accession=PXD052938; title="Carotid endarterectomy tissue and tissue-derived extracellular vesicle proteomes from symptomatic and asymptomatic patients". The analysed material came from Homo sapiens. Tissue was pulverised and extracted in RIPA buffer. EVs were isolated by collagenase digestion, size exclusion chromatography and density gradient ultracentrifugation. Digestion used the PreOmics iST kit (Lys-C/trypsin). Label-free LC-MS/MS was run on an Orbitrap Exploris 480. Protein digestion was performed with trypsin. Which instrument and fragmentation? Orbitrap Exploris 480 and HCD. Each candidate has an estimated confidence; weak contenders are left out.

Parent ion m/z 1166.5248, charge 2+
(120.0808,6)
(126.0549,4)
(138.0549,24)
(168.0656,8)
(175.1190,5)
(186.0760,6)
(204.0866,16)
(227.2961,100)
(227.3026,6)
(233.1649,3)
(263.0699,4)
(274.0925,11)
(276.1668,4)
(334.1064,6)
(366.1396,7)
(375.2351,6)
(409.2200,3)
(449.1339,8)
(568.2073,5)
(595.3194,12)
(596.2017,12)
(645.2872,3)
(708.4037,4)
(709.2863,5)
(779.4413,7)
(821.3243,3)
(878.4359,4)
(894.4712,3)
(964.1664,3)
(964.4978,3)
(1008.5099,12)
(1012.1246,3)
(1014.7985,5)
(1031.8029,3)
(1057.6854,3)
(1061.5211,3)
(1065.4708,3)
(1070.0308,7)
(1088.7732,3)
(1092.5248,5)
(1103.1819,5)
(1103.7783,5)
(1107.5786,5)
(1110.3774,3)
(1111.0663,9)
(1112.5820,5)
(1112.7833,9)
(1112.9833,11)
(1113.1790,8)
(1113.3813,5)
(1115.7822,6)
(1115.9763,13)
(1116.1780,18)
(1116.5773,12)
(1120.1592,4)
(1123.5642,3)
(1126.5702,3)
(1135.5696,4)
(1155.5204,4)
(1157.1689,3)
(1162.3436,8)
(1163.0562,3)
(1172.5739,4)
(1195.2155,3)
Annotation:
mz,ion
1008.5099,y9
595.3194,y5
596.2017,b5
449.1339,b4
779.4413,y7
334.1064,b3
375.2351,y3
120.0808,F immonium
709.2863,b6
1107.5786,y10
568.2073,a5
175.1190,y1
708.4037,y6
276.1668,y2
645.2872,b6-CH4SO
894.4712,y8
Likeliest peptide: DAM(+15.99)DFINDATDVNDALGYVTR (near certain, 99%)
Mods: oxidation on M3; Mass error: +1.1 ppm; Share of listed intensity explained: 21%; Backbone bonds with an ion: 13 of 20; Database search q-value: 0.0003; Measured neutral mass: 2331.035 Da